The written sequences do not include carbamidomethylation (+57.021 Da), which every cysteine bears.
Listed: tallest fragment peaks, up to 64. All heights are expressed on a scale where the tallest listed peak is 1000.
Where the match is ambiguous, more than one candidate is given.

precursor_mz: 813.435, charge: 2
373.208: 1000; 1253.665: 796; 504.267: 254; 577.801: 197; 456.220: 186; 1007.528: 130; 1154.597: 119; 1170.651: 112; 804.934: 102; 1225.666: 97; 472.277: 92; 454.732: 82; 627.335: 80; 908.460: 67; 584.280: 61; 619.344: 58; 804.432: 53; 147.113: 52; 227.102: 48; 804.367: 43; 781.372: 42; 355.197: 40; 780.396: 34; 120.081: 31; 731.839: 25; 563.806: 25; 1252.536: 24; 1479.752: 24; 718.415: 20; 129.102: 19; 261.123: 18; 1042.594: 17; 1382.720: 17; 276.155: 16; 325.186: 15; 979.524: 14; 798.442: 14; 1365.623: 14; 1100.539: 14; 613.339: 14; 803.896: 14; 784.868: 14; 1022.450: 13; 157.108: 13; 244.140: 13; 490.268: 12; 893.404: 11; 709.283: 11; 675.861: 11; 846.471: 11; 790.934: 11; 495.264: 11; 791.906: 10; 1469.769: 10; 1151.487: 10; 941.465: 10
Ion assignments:
147.113,y1
276.155,y2
373.208,y3
472.277,y4
619.344,y5
718.415,y6
846.471,y7
1042.594,y9
1170.651,y11
1382.720,y13
1469.769,y14
244.140,b2
456.220,b4
584.280,b6
780.396,b8
908.460,b9
454.732,b9(2+)
1007.528,b10
504.267,b10(2+)
1154.597,b11
577.801,b11(2+)
1253.665,b12
627.335,b12(2+)
675.861,b13(2+)
1479.752,b14
129.102,y1-H2O
355.197,y3-H2O
495.264,b10-H2O(2+)
1225.666,a12
804.432,precursor-H2O(2+)
227.102,int(PE)
325.186,int(PVQ)
120.081,imm F
804.934,precursor-H2O(2+) 13C
Proposed peptides:
#1 RSPDGAPVQVFVPEK 99%
Share of listed intensity explained: 91% | Backbone bonds with an ion: 11 of 14 | Residues whose order the peaks leave open: P3-D4, G5-A6, P7-V8

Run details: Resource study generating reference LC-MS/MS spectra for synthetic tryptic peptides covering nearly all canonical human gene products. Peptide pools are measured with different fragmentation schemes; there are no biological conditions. Sample conditions: run type: standard. Precursors were fragmented using HCD. No biological sample was used; the peptides were synthesised.